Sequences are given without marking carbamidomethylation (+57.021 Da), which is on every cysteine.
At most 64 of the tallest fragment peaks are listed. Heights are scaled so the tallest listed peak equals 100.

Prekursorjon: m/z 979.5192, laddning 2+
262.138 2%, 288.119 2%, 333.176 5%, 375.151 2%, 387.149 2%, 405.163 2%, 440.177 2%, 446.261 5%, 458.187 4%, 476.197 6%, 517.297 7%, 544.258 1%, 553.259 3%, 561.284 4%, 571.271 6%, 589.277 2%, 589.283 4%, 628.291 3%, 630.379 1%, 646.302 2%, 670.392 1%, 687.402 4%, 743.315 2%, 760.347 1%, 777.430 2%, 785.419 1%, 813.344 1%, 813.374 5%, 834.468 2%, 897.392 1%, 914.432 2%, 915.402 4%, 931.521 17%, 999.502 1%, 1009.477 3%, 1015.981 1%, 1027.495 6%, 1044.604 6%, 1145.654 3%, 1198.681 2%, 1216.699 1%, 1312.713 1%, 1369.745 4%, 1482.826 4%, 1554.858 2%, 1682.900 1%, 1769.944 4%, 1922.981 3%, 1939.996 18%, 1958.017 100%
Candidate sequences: {"TSSEALGNAT[Dehydrated]LPFGLALADK": "35%"}
Precursor neutral mass: 1957.024 Da
Annotated peaks:
262.138	y2
288.119	int(SEA)
333.176	y3
375.151	int(SSEA)
387.149	b4-H2O
405.163	b4
446.261	y4
458.187	b5-H2O
476.197	b5
517.297	y5
561.284	a6
571.271	b6-H2O
589.283	b6
628.291	b7-H2O
630.379	y6
646.302	b7
687.402	y7
743.315	b8-NH3
760.347	b8
777.430	y16++
813.374	b9-H2O
834.468	y8
897.392	b10-NH3
931.521	y9
999.502	a11
1027.495	b11
1044.604	y10
1198.681	y12
1312.713	y13
1369.745	y14
1482.826	y15
1682.900	y17
1769.944	y18
1958.017	p

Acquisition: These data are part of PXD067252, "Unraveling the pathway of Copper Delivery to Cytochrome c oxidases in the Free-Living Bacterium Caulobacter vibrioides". The biological material was derived from Caulobacter vibrioides NA1000. The sample: strain: NA1000; material: whole cells. Protease: trypsin. The spectra were recorded on timsTOF Pro.